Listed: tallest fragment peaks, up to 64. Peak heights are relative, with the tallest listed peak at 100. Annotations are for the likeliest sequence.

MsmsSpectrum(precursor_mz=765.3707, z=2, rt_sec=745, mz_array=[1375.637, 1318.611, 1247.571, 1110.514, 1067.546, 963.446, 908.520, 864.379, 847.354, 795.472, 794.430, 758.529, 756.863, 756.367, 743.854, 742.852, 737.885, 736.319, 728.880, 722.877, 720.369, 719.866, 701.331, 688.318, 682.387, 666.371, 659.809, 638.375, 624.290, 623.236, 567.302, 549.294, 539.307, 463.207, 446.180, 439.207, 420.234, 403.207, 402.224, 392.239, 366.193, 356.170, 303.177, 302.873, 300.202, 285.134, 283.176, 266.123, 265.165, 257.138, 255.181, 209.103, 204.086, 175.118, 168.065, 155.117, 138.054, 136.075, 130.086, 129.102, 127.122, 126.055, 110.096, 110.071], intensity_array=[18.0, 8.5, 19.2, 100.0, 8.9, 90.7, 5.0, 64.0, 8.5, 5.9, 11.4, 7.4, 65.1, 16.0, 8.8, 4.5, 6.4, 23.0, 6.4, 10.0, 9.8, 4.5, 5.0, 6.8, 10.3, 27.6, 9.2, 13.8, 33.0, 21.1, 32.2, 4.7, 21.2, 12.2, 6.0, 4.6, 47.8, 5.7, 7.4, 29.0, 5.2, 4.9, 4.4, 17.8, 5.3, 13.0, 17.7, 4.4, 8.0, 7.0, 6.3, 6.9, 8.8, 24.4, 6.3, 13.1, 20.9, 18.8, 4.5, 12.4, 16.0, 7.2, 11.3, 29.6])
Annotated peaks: y1 +R = 175.118, y2 +Q = 303.177, y3 +C[+57.0215] = 463.207, y4 +C[+57.0215] = 623.236, y5 +L = 736.319, y6 +Q = 864.379, y7 +V = 963.446, y8 +F = 1110.514, y9 +H = 1247.571, y9²⁺ = 624.290, y10 +A = 1318.611, y10²⁺ = 659.809, y11 +G = 1375.637, y11²⁺ = 688.318, b1 +[+26.0157]-K = 155.117, b3 +GA = 283.176, b4 +H = 420.234, b5 +F = 567.302, b6 +V = 666.371, b7 +Q = 794.430, b9 +LC[+57.0215] = 1067.546, y3-NH3 = 446.180, y6-NH3 = 847.354, b3-H2O = 265.165, b4-H2O = 402.224, b4-NH3 = 403.207, b5-H2O = 549.294, a1 = 127.122, a3 = 255.181, a4 = 392.239, a5 = 539.307, a6 = 638.375, prec-H2O²⁺ = 756.367, prec-NH3²⁺ = 756.863, int. AH = 209.103, int. HF-CO = 257.138, int. GAH = 266.123, int. HF = 285.134, int. AHF = 356.170, imm. H = 110.071
Leading candidate: [+26.0157]-KGAHFVQLC[+57.0215]C[+57.0215]QR [strong, 90%]
Modifications: an acetaldehyde adduct on the N-terminus, carbamidomethylation on C9 and carbamidomethylation on C10
Precursor error: -8.0 ppm
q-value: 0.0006
Source protein: Methylcrotonoyl-CoA carboxylase beta chain, mitochondrial (Mccc2, Q3ULD5)
Position in protein: 383-394

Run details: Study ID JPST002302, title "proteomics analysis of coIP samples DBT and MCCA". Sample organism: Mus musculus. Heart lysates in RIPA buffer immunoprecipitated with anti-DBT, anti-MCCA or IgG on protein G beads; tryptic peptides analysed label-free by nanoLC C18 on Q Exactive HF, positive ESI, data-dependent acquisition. Conditions of this sample: genotype: wild type; treatment: anti-MCCA antibody pull-down. Protease used: trypsin. Peptide fragmentation: HCD.